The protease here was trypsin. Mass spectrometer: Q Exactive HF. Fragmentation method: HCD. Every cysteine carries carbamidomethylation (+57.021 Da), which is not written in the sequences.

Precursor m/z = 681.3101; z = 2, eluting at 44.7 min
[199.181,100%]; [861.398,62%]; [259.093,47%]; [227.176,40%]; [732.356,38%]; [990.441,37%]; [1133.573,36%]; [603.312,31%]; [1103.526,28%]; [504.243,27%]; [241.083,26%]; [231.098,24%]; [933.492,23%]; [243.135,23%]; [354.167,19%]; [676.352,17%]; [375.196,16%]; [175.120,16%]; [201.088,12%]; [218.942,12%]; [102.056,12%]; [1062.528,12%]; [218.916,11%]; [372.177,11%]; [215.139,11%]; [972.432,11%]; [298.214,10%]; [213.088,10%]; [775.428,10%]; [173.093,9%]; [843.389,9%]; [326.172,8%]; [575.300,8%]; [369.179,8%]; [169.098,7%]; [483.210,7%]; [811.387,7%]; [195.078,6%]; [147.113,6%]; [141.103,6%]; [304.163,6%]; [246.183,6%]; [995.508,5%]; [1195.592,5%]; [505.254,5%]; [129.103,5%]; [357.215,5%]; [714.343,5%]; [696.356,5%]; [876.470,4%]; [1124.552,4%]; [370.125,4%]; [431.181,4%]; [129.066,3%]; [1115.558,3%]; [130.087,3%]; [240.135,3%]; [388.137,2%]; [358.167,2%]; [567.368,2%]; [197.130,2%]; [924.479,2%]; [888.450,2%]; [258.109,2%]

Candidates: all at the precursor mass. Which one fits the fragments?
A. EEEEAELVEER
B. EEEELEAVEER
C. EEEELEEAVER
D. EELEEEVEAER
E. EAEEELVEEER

Select D (EELEEEVEAER). b and y ions that find a matching peak: 5 for A, 7 for B, 7 for C, 11 for D and 3 for E.

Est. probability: 99%
Assigned peaks:
y1: 175.120
y2: 304.163
y3: 375.196
y4: 504.243
y5: 603.312
y6: 732.356
y7: 861.398
y8: 990.441
y9: 1103.526
b2: 259.093
b3: 372.177
y6-H2O: 714.343
y7-H2O: 843.389
y8-H2O: 972.432
b2-H2O: 241.083
b3-H2O: 354.167
b4-H2O: 483.210
a1: 102.056
a2: 231.098
int(EA-CO): 173.093
int(EA): 201.088
int(EL-CO): 215.139
int(EL): 243.135
int(EEE-H2O): 370.125
int(EEE): 388.137